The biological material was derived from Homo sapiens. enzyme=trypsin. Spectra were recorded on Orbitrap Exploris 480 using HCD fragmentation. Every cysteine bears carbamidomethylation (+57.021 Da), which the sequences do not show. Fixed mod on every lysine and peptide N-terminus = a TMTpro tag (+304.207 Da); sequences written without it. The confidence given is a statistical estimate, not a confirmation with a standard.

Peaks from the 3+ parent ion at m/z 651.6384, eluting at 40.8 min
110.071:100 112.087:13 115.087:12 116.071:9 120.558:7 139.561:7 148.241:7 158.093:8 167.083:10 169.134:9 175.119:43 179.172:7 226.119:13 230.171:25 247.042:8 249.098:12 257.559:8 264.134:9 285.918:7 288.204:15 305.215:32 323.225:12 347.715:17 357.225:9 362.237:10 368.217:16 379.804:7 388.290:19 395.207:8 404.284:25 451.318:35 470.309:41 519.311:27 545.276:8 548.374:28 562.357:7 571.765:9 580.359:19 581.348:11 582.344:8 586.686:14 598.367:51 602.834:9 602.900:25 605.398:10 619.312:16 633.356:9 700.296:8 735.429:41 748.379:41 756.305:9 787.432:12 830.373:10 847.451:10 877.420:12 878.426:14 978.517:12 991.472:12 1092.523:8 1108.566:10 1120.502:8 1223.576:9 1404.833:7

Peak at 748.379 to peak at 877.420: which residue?
It works out to 129.041, which fits glutamate (E) (residue mass 129.043).

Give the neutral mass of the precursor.
From (m/z − 1.00728) × 3 we get 1951.893 Da.

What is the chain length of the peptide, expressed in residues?
Length: 13 residues.

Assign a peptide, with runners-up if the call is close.
- VDNDENEHQLS(ph)LR | high

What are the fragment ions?
110.071 immonium H, 112.087 immonium R-NH3, 158.093 y1-NH3, 175.119 y1, 288.204 y2, 305.215 tag ion, 357.225 y3-H3PO4, 368.217 y6-H3PO4^2, 404.284 b1, 470.309 y4-H3PO4, 519.311 b2, 598.367 y5-H3PO4, 633.356 b3, 735.429 y6-H3PO4, 748.379 b4, 877.420 b5, 978.517 y8-H3PO4, 991.472 b6, 1120.502 b7

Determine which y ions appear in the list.
y1 and y2.